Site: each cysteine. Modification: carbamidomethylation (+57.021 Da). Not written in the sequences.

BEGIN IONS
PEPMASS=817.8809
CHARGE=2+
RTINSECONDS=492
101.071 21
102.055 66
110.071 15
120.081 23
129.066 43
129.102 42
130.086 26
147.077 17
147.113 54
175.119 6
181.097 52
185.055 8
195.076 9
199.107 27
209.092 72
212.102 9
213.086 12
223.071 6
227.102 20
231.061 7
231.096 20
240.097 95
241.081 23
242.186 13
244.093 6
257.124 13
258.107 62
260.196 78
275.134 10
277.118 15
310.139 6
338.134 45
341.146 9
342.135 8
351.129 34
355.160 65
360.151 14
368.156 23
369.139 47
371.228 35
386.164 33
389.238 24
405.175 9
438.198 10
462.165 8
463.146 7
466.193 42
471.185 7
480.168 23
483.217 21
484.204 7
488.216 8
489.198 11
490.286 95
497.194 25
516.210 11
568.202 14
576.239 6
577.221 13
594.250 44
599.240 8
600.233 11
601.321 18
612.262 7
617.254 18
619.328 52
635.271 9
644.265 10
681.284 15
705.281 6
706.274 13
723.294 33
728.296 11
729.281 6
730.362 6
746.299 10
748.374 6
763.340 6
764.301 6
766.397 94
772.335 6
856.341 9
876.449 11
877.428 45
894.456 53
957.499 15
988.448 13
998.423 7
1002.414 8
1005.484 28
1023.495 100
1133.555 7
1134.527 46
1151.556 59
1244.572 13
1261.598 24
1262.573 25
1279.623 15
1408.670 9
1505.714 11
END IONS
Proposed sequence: EPEQQEQFETELK
Estimated confidence: 99%
Other possibilities: none in contention
Mods: none
Monoisotopic mass: 1633.7471 Da
Matched intensity: 71%
Bonds covered: 12 of 12
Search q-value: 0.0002
Identified fragments: 101.071 is imm. Q; 102.055 is a1; 120.081 is imm. F; 129.102 is y1-H2O; 130.086 is y1-NH3; 147.113 is y1; 199.107 is a2; 209.092 is b2-H2O; 213.086 is ET-H2O internal; 227.102 is b2; 231.096 is ET internal; 240.097 is EQ-H2O internal; 242.186 is y2-H2O; 257.124 is QQ internal; 258.107 is EQ internal; 260.196 is y2; 277.118 is FE internal; 338.134 is b3-H2O; 355.160 is PEQ internal; 368.156 is EQQ-H2O internal; 371.228 is y3-H2O; 386.164 is EQQ internal; 389.238 is y3; 405.175 is EQF internal; 466.193 is b4-H2O; 483.217 is PEQQ internal; 484.204 is b4; 490.286 is y4; 594.250 is b5-H2O; 601.321 is y5-H2O; 612.262 is b5; 619.328 is y5; 723.294 is b6-H2O; 766.397 is y6; 876.449 is y7-H2O; 877.428 is y7-NH3; 894.456 is y7; 998.423 is b8-H2O; 1005.484 is y8-H2O; 1023.495 is y8; 1133.555 is y9-H2O; 1134.527 is y9-NH3; 1151.556 is y9; 1261.598 is y10-H2O; 1279.623 is y10; 1408.670 is y11; 1505.714 is y12

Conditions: The peptides result from digestion with trypsin. Tandem mass spectra were obtained on Orbitrap Fusion Lumos.